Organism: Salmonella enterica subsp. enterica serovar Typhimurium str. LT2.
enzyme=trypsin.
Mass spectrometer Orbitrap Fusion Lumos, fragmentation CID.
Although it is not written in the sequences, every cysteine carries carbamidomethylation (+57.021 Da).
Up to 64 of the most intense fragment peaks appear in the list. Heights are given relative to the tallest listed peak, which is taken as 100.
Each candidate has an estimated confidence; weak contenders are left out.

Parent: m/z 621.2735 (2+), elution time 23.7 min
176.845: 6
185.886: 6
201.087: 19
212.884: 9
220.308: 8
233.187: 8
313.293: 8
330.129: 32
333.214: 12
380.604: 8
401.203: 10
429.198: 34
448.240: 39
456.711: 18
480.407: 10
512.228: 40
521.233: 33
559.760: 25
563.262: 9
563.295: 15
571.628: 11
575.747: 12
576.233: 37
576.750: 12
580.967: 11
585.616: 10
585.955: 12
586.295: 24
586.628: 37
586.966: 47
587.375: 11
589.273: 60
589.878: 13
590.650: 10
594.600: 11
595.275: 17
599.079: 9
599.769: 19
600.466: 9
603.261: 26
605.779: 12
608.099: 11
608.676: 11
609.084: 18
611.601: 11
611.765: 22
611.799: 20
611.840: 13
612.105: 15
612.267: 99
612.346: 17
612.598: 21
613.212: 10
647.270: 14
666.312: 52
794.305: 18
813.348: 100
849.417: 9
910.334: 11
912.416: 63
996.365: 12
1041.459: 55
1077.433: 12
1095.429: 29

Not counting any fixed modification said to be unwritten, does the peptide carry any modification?
Yes, this peptide carries oxidation on M5 and oxidation on M7.

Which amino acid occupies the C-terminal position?
Lysine, symbol K.

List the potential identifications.
1) AEEVM[+15.9949]AM[+15.9949]DSVK	high, 99%

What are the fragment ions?
mz,ion
201.087,b2
330.129,b3
333.214,y3
401.203,a4
429.198,b4
448.240,y4
456.711,y8++
512.228,y9-H2O++
521.233,y9++
576.233,b5
576.750,y10-H2O++
589.273,p-CH4SO++
595.275,y5
612.267,p-H2O++
647.270,b6
666.312,y6
794.305,b7
813.348,y7
912.416,y8
996.365,b9
1041.459,y9
1095.429,b10